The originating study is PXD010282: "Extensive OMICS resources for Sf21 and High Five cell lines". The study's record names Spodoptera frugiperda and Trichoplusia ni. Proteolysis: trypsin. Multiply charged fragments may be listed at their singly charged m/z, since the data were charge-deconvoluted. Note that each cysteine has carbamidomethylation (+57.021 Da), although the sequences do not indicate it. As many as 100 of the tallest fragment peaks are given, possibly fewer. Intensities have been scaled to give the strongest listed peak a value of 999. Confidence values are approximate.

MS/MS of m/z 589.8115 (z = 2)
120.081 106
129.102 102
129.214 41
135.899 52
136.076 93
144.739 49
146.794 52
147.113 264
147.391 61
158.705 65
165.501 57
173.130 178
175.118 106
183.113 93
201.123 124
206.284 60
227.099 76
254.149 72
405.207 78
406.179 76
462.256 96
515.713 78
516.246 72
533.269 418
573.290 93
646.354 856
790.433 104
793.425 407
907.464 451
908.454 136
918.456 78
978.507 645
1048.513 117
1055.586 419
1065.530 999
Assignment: ISANFIQTER (99%)
Chemical formula: C51H83N15O17 | Precursor mass error: -0.6 ppm | Matched intensity: 70% | Precursor neutral mass: 1177.608 Da | Peptide ends: one end was not made by the enzyme | Order not shown by the fragments: T8-E9
Annotated peaks: 120.081 is F immonium; 173.130 is a2; 175.118 is y1; 183.113 is b2-H2O; 201.123 is b2; 254.149 is b3-H2O; 405.207 is y3; 516.246 is b5-NH3; 533.269 is b5; 646.354 is b6; 793.425 is y6; 907.464 is y7; 978.507 is y8; 1048.513 is y9-NH3; 1065.530 is y9